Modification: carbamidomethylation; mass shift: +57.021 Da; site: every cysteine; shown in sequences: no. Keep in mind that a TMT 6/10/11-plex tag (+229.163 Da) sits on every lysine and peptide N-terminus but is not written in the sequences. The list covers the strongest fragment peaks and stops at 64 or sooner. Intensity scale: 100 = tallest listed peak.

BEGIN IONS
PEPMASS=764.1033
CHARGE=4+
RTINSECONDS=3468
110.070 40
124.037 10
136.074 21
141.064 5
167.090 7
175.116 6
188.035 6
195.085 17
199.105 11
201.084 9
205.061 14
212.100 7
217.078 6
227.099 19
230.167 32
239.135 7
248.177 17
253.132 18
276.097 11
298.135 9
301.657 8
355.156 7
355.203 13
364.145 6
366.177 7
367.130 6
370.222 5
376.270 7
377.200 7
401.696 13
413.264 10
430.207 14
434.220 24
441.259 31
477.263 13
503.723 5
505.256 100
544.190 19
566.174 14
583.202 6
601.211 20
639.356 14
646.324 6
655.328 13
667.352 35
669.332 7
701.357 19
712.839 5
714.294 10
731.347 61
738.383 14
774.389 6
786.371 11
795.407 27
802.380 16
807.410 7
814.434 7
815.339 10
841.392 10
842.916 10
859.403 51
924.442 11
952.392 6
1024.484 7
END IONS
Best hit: M[Oxidation]GAPEAGM[Oxidation]AEYLFDKHTLGHGDES
Certainty: confident, 99%
Modifications: oxidation on M1 and oxidation on M8
Elemental formula: C126[13C]8H203N31[15N]2O44S2
Matched intensity: 77%
Bonds covered: 17 of 23
Source protein: Ferritin heavy chain (Fth1, P09528)
Position in protein: 159-182
Protein's organism: Mus musculus
Residues the ladder does not order: P4-E5, A9-E10, H20-S24
What each peak is: y5 at 544.19, y6 at 601.21, y7 at 714.29, y8 at 815.34, y9 at 952.39, y10^2 at 655.33, y11^2 at 712.84, y12^2 at 786.37, y13^2 at 842.92, y14^2 at 924.44, y16^2 at 1024.48, b1 at 377.20, b2 at 434.22, b3 at 505.26, b5 at 731.35, b6 at 802.38, b7 at 859.40, y2-18 at 217.08, y6-18 at 583.20, y10-18^2 at 646.32, b2-64 at 370.22, b3-64 at 441.26, b5-64 at 667.35, b6-64 at 738.38, b7-64 at 795.41, b7-18 at 841.39, a3 at 477.26, a6 at 774.39, GH-28 internal at 167.09, GH internal at 195.09, PE-28 internal at 199.11, EA internal at 201.08, GM[Oxidation] internal at 205.06, PE internal at 227.10, AGM[Oxidation] internal at 276.10, APE internal at 298.14, GAPE internal at 355.16, AEY internal at 364.15, GHGD internal at 367.13, immonium H at 110.07, immonium Y at 136.07, tag ion at 230.17

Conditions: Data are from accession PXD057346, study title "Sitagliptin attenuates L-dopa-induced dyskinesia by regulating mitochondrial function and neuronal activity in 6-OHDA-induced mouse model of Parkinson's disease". Organism: Mus musculus. Experimental condition: run type: fraction series; material: striatum; mixed conditions: vehicle + L-dopa and sitagliptin + L-dopa; fraction: fraction 11. Protease: trypsin. The mass spectrometer used was Orbitrap Exploris 240, with HCD as the fragmentation method.